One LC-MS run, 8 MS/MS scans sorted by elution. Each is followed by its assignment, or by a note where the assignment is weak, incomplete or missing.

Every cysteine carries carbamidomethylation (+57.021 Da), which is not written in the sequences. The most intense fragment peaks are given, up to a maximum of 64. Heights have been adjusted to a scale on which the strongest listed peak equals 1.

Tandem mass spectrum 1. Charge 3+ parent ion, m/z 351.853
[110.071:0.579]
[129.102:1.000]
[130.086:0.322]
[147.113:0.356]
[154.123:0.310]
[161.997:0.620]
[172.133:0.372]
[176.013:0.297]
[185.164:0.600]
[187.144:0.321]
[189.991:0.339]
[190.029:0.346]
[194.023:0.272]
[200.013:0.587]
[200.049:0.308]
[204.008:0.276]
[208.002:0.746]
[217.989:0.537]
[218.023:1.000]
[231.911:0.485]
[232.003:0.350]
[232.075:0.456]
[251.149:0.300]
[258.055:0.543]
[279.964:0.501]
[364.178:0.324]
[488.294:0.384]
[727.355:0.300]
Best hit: no confident match

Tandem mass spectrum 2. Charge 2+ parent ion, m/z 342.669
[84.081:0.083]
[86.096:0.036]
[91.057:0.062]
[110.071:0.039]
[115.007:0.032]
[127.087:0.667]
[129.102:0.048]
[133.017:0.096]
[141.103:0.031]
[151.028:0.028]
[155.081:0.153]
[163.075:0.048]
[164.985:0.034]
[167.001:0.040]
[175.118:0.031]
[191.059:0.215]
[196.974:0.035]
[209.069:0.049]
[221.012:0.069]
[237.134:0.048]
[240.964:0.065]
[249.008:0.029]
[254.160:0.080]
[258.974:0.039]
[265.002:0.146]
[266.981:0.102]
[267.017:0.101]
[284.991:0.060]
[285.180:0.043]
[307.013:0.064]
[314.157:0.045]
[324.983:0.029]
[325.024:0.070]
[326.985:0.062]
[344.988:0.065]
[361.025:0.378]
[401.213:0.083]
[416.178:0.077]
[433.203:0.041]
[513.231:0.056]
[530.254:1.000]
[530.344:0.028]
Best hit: no peptide assigned

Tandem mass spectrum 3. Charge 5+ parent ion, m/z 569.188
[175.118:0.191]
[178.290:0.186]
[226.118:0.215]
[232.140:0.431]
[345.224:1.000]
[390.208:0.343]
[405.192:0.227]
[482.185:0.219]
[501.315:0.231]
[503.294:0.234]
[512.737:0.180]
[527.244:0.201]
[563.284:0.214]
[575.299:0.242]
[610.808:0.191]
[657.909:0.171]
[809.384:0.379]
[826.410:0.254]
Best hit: not identified

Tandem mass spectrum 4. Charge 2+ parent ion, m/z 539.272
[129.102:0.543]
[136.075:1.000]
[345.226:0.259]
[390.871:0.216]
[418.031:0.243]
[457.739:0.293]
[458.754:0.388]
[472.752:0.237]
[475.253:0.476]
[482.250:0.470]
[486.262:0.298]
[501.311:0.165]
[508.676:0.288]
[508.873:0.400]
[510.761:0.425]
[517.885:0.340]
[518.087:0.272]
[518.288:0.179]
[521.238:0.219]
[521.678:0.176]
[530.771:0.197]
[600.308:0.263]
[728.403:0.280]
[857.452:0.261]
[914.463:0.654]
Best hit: YGEK(+114.04)RPVD
Confidence in the match: 85%
Identified fragments: Y immonium at 136.075; y7 at 914.463; y4 at 486.262; y7++ at 457.739; y5 at 728.403; y6 at 857.452; b7++ at 472.752

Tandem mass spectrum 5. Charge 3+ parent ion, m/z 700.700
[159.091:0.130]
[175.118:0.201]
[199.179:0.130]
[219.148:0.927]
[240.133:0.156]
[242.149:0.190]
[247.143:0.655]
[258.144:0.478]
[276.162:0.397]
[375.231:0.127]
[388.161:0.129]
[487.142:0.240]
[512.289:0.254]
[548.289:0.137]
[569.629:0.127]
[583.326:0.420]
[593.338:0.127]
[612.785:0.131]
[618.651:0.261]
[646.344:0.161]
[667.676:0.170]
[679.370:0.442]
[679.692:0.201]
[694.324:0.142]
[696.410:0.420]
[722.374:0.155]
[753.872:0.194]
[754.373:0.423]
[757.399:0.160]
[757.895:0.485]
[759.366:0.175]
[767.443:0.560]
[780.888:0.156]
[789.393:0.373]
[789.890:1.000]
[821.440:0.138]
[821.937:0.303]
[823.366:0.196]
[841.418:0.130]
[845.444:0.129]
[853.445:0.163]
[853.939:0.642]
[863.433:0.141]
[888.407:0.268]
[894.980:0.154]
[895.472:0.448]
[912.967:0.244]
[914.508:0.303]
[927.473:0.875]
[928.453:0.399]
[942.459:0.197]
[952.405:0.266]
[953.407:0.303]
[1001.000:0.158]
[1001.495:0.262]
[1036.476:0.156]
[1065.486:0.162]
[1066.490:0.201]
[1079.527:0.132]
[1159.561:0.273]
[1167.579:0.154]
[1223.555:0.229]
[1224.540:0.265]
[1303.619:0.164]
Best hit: unknown

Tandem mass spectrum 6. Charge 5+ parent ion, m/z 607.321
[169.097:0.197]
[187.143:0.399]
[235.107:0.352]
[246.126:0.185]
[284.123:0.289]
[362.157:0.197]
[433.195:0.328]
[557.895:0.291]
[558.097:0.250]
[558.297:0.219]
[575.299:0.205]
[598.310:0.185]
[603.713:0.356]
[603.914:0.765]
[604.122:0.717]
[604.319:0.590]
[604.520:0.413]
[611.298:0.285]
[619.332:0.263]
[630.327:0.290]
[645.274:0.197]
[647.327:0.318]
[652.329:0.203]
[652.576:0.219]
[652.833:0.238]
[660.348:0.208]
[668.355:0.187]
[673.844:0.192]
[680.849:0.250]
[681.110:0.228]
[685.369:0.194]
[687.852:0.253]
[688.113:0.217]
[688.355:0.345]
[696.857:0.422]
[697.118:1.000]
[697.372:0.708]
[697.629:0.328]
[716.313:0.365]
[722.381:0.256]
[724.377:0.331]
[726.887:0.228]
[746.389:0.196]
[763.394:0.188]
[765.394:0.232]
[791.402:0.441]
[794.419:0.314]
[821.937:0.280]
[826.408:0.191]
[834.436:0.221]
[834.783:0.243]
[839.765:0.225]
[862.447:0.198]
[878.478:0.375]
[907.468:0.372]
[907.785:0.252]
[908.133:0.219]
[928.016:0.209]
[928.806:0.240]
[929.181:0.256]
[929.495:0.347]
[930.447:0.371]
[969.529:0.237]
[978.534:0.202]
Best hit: none found

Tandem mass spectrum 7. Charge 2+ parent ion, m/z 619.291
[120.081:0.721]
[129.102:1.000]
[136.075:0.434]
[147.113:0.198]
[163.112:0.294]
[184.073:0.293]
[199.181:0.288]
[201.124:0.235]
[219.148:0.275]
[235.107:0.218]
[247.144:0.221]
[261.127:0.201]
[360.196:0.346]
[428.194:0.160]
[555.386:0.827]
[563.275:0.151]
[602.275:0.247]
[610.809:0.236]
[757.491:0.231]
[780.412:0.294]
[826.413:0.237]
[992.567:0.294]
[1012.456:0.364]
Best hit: no peptide assigned

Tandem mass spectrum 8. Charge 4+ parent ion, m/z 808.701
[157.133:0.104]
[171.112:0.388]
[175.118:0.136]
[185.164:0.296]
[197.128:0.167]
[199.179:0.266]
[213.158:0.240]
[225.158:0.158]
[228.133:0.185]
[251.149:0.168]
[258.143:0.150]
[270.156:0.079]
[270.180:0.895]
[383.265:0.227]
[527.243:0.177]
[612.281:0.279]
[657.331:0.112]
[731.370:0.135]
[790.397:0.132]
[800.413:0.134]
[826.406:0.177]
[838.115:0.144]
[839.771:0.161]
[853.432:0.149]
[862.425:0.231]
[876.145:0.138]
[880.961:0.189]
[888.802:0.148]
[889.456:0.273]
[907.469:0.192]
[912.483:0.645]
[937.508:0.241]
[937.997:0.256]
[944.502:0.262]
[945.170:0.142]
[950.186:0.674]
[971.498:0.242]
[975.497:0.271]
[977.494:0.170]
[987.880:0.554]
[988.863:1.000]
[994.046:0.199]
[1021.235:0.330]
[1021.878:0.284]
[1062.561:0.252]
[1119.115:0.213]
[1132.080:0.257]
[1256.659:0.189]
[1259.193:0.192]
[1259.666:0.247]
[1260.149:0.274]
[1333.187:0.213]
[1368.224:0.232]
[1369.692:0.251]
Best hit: not identified

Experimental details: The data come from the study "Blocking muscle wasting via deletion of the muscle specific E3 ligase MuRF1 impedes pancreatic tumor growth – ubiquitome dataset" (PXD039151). Sample: Mus musculus. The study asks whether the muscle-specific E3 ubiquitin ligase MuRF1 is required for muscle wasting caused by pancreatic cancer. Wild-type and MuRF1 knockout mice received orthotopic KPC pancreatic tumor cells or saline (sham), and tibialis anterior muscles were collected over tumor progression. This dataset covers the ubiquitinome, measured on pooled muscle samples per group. Sample details: material: tibialis anterior muscle (pooled); extract: diGly (K-ε-GG) ubiquitin remnant peptide enrichment. The proteins were cleaved with trypsin. MS/MS on Orbitrap Fusion Lumos, fragmentation by HCD.